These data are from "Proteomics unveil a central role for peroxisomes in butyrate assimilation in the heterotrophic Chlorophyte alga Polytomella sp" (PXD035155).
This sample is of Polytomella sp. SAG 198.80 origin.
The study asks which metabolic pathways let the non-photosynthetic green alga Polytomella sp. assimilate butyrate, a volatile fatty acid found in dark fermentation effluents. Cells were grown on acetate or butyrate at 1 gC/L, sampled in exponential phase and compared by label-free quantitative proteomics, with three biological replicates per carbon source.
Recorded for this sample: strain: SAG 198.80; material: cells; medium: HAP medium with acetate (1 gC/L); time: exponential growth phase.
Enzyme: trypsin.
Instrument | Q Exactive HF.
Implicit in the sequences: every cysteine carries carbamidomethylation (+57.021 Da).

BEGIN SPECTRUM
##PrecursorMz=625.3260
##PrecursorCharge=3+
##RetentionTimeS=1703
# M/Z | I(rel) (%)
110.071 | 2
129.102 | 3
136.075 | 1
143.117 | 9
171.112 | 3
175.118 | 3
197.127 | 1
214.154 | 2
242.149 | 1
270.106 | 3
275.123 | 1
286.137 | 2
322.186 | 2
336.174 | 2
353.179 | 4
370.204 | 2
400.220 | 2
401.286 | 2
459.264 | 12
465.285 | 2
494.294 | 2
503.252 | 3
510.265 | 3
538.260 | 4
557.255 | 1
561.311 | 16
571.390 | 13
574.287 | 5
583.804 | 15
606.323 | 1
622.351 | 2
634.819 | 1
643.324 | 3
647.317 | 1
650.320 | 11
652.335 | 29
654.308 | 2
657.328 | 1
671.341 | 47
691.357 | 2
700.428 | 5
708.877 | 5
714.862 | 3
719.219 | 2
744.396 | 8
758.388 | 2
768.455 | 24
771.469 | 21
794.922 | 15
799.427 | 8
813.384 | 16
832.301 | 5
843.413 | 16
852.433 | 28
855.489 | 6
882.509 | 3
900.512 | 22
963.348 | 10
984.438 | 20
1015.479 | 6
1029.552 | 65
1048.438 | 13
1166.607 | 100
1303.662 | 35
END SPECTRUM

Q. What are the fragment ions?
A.
m/z 175.118: y1
m/z 401.286: y3
m/z 571.390: y5
m/z 700.428: y6
m/z 771.469: y7
m/z 900.512: y8
m/z 1029.552: y9
m/z 1166.607: y10
m/z 583.804: y10++
m/z 1303.662: y11
m/z 652.335: y11++
m/z 708.877: y12++
m/z 744.396: y13++
m/z 794.922: y14++
m/z 852.433: y15++
m/z 606.323: y16+++
m/z 171.112: b2
m/z 286.137: b3
m/z 882.509: y8-H2O
m/z 643.324: y11-H2O++
m/z 143.117: a2
m/z 275.123: internal-HH
m/z 322.186: internal-AIH
m/z 110.071: imm. H

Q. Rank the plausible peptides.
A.
- GLDTAIHHEEAEGLLLR, probability 0.99